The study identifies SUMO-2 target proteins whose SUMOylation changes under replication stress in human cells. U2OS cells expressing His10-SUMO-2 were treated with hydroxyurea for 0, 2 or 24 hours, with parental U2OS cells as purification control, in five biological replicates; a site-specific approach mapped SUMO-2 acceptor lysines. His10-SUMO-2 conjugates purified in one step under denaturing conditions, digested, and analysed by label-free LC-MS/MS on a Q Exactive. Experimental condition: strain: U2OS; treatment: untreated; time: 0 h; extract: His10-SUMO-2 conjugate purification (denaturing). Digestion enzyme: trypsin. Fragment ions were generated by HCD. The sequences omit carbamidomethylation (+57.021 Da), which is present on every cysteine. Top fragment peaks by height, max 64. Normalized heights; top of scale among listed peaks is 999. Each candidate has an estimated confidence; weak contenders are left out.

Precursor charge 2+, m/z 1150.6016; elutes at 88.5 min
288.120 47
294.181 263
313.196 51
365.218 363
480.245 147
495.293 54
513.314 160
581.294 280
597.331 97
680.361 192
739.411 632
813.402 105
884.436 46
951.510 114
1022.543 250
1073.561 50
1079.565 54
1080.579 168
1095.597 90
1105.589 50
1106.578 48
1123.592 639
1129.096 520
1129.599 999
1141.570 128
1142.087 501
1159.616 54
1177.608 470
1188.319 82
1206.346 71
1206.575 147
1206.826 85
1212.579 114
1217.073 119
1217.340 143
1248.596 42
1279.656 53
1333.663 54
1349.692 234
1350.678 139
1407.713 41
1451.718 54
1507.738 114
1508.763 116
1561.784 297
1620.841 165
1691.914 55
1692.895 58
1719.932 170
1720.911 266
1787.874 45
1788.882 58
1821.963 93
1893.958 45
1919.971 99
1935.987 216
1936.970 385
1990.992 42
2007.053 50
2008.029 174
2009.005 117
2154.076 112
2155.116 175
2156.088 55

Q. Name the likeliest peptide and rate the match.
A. [Carbamyl]-IRLSPEPWTPETGLVTDAFK
Confidence: confident, 99%

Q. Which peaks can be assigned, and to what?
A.
288.120	internal ETG
294.181	y2
313.196	b2
365.218	y3
480.245	y4
513.314	b4
581.294	y5
680.361	y6
739.411	b6
951.510	y9
1022.543	b8
1095.597	a9
1105.589	b9-18
1106.578	b9-17
1123.592	b9
1142.087	precursor-17(2+)
1159.616	y11-18
1177.608	y11
1349.692	b11
1507.738	b13
1561.784	y14
1620.841	b14
1691.914	a15
1719.932	b15
1787.874	y16
1788.882	y16 iso1
1935.987	b17
2154.076	b19

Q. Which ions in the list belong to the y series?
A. y2, y3, y4, y5, y6, y9, y11, y14 and y16.

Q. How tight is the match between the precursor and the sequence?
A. Error in ppm: +1.7 (calculated m/z 1150.5997).

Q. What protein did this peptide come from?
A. Fatty acid CoA ligase Acsl3 (ACSL3, O95573), residues 680 to 699.

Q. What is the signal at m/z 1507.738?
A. Peak m/z 1507.738 -> b13: the first 13 residues (IRLSPEPWTPETG), charge 1+.